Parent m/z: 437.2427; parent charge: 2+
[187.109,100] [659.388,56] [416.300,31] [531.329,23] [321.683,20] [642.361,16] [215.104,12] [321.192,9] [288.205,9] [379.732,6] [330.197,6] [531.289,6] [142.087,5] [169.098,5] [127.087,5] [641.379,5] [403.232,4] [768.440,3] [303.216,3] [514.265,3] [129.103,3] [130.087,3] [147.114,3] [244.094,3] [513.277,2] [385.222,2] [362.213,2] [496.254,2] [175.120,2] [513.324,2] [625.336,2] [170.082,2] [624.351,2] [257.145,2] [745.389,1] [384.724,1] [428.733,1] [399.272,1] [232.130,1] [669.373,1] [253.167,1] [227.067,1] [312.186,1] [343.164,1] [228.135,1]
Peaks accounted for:
* 147.114 = y1 +K
* 303.216 = y2 +R
* 416.300 = y3 +L
* 531.329 = y4 +D
* 659.388 = y5 +Q
* 330.197 = y5++
* 379.732 = y6++ +V
* 215.104 = b2 +DV
* 343.164 = b3 +Q
* 129.103 = y1-H2O
* 130.087 = y1-NH3
* 399.272 = y3-NH3
* 641.379 = y5-H2O
* 642.361 = y5-NH3
* 321.192 = y5-H2O++
* 321.683 = y5-NH3++
* 187.109 = a2
* 428.733 = precursor-NH3++
* 228.135 = int. VQ
* 244.094 = int. QD
* 385.222 = int. DLR
First choice: DVQDLRK [very high]
Modified residues: none
Monoisotopic mass: 872.4716 Da
Precursor mass error: -0.8 ppm
Share of listed intensity explained: 82%
Cleavages seen: 6 of 6
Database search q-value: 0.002
Source protein: Ataxin-2-like protein (LOC113495904, A0A7E5VQT9)

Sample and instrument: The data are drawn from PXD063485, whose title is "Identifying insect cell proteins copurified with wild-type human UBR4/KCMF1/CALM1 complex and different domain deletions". The sample originates from Trichoplusia ni. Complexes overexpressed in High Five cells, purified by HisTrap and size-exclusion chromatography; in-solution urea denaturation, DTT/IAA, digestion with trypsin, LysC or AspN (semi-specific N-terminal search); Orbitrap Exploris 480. The digesting enzyme was trypsin. The spectra come from Orbitrap Exploris 480, and fragmentation was by HCD.